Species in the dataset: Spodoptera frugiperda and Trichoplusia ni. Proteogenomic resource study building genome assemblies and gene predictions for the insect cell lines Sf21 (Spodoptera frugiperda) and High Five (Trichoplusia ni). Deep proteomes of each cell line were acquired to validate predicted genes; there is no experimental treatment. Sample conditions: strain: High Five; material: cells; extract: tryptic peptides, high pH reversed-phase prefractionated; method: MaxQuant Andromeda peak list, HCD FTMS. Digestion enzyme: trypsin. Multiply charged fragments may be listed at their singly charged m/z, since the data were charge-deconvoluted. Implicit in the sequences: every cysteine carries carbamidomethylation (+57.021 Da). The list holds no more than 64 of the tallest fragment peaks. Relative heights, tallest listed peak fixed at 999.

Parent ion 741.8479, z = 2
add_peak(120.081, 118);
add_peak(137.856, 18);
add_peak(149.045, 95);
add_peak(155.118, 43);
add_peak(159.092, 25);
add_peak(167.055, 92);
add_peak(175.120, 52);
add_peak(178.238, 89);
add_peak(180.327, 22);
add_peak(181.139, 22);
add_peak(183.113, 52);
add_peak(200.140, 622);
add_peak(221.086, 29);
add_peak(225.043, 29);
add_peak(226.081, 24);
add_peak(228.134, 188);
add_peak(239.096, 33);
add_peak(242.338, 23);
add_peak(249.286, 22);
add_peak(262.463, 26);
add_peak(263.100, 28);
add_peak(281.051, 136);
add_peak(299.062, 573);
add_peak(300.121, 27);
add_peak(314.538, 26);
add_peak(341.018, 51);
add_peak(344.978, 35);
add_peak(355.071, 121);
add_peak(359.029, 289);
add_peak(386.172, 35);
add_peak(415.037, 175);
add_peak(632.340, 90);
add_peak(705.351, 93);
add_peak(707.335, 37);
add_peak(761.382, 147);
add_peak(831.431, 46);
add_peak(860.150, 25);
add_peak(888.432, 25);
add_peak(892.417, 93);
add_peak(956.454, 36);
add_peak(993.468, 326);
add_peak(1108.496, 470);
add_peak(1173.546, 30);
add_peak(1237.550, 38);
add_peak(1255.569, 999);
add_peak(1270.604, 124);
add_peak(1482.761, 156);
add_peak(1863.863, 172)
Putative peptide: NIFDTMEQEVTR
Confidence: confident
Formula: C62H99N17O23S; Calculated mass: 1481.6820 Da; Error: -0.5 ppm; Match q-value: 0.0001; Measured neutral mass: 1481.681 Da; Stretches of unproven order: N1-I2, Q8-T11
Peak identities:
ion	m/z
imm(F)	120.081
y1	175.120
a2	200.140
b2	228.134
y5	632.340
y6	761.382
y7	892.417
y8	993.468
y9	1108.496
y10-H2O	1237.550
y10	1255.569